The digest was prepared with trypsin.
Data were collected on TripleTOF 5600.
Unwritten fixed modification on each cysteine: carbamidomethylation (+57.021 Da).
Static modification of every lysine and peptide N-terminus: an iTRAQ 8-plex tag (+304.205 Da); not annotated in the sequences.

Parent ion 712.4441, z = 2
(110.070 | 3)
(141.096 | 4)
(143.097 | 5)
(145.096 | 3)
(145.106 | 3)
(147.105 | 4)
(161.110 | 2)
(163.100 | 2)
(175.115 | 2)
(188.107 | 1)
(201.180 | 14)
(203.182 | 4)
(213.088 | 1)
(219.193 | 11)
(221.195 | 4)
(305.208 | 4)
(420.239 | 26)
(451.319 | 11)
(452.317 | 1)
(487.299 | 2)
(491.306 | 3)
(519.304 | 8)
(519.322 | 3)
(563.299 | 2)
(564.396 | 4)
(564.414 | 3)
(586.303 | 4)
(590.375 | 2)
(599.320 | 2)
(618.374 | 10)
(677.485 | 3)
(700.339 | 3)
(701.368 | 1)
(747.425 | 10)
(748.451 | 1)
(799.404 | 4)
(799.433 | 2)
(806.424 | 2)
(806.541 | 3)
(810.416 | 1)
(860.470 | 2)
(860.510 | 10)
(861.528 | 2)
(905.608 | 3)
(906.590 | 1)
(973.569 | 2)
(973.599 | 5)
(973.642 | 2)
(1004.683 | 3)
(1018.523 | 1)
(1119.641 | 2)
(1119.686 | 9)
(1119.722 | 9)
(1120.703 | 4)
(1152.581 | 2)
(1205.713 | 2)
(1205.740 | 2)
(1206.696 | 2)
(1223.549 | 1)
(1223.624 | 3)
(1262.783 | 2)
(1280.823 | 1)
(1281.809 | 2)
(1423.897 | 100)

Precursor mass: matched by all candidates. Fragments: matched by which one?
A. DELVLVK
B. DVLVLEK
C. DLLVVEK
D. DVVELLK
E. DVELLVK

D; DVVELLK. Matched b and y ions: 4 for A, 6 for B, 4 for C, 12 for D and 6 for E.

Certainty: 0.99
Fragment annotation: 451.32 y_1, 564.40 y_2, 677.49 y_3, 806.54 y_4, 905.61 y_5, 1004.68 y_6, 420.24 b_1, 519.30 b_2, 618.37 b_3, 747.43 b_4, 860.51 b_5, 973.60 b_6, 491.31 a_2, 590.38 a_3, 1423.90 precursor